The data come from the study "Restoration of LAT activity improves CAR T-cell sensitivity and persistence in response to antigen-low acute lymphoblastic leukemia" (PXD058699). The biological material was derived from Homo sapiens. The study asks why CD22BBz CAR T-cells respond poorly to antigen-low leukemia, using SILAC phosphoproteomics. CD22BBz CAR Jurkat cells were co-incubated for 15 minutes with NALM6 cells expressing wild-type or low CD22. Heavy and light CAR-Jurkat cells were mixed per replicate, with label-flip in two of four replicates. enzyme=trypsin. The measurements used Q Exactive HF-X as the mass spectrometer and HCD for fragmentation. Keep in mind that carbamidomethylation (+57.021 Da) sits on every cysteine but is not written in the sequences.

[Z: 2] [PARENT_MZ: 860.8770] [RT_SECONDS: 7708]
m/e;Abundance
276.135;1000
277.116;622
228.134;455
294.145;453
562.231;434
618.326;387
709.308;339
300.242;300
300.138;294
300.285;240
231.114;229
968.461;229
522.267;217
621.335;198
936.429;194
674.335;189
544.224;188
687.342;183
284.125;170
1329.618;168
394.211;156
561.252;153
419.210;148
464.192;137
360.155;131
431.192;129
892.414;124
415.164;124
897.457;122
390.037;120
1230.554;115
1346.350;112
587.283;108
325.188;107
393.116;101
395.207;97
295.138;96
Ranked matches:
  FDPAMFNIS[+79.9663]PGAVQF (confidence 99%)
Mods: phosphorylation on S9
Molecular formula: C77H110N17O24PS
Calculated monoisotopic mass: 1719.7368 Da
Bond coverage: 7 of 14
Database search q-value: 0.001
Organism: Homo sapiens
Order not shown by the fragments: F1-P3, N7-I8, P10-V13, Q14-F15
Peak labels:
294.145: y2
618.326: y6
360.155: b3
431.192: b4
562.231: b5
709.308: b6
936.429: b8
276.135: y2-H2O
277.116: y2-NH3
687.342: y7-H3PO4
544.224: b5-H2O
1230.554: b12-H3PO4
1329.618: b13-H3PO4
228.134: internal GAV
284.125: internal DPA
300.138: internal PAM
325.188: internal PGAV
393.116: internal S[+79.9663]PGA
415.164: internal DPAM
561.252: internal PAMFN
674.335: internal PAMFNI